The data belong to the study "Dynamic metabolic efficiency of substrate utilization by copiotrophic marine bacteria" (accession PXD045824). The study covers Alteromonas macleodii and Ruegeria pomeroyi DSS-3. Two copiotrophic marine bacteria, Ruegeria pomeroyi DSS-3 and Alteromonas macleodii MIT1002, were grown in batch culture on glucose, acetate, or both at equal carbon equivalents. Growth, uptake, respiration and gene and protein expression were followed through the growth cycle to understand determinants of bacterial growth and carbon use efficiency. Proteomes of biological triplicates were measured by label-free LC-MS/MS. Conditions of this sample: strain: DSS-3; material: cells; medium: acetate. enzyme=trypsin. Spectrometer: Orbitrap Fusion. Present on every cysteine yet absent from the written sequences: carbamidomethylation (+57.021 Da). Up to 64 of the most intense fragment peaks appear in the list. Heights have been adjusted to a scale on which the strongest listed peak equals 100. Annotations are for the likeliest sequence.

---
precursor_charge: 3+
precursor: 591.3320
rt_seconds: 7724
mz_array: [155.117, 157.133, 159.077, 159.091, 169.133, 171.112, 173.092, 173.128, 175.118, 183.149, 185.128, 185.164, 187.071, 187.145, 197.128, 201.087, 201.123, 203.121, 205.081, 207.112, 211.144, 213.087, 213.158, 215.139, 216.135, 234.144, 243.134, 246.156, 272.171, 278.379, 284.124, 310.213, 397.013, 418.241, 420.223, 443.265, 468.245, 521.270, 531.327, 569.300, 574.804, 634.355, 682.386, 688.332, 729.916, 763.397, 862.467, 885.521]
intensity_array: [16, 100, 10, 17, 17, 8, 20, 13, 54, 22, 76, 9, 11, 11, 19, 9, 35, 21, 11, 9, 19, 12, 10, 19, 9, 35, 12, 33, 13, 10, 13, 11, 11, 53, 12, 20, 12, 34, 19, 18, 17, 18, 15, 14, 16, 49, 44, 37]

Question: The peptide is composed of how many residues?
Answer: Residue count: 16.

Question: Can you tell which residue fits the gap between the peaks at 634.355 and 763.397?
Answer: gap=129.042; residue=glutamate (E); residue mass=129.043

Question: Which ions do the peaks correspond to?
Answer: 157.133 -> a2, 159.091 -> imm. W, 173.092 -> internal TA, 183.149 -> internal PL-28, 185.128 -> b2, 185.164 -> internal LV-28, 187.145 -> internal IT-28, 197.128 -> internal IT-18, 211.144 -> internal PL, 213.158 -> internal LV, 215.139 -> internal IT, 216.135 -> y2-18, 234.144 -> y2, 243.134 -> internal LE, 310.213 -> internal PLV, 420.223 -> y3, 468.245 -> b5-18, 521.270 -> y4, 634.355 -> y5, 729.916 -> y13^2+, 763.397 -> y6, 862.467 -> y7

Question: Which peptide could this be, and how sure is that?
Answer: ALETAITPLVELTWSK 99%

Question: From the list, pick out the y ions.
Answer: y2, y3, y4, y5, y6, y7 and y13.